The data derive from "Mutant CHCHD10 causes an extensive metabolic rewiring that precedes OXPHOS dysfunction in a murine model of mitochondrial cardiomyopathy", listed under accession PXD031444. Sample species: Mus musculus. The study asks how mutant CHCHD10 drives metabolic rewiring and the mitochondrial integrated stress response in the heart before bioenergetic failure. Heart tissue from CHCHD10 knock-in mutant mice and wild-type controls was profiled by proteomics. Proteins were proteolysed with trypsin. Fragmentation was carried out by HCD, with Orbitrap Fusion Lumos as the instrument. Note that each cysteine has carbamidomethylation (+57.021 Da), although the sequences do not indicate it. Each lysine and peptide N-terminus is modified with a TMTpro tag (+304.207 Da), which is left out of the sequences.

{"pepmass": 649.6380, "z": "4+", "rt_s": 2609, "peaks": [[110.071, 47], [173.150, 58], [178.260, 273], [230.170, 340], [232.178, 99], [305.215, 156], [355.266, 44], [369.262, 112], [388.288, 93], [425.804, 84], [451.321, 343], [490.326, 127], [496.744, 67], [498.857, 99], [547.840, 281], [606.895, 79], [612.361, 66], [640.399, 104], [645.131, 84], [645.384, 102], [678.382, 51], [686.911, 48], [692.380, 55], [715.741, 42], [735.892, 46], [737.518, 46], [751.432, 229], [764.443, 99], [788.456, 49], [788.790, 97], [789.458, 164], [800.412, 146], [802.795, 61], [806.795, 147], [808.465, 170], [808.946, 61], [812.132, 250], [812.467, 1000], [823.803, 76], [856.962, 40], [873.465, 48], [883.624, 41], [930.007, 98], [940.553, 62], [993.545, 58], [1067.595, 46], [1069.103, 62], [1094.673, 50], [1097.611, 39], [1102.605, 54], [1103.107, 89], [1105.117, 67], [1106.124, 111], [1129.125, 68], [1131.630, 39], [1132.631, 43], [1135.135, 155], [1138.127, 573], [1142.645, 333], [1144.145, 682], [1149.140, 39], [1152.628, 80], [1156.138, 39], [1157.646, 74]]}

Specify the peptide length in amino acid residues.
Length: 11 residues.

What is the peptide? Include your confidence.
1. KLEDECSELKK | 99%

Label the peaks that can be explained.
451.32 y1, 883.62 y2, 498.86 y3^2, 606.90 y5^2, 686.91 y6^2, 751.43 y7^2, 808.95 y8^2, 873.47 y9^2, 930.01 y10^2, 737.52 b1, 369.26 b1^2, 425.80 b2^2, 490.33 b3^2, 1094.67 b4, 547.84 b4^2, 612.36 b5^2, 692.38 b6^2, 735.89 b7^2, 800.41 b8^2, 856.96 b9^2, 715.74 b10^3, 645.13 precursor-H2O^4, 645.38 precursor-NH3^4, 305.22 intact tag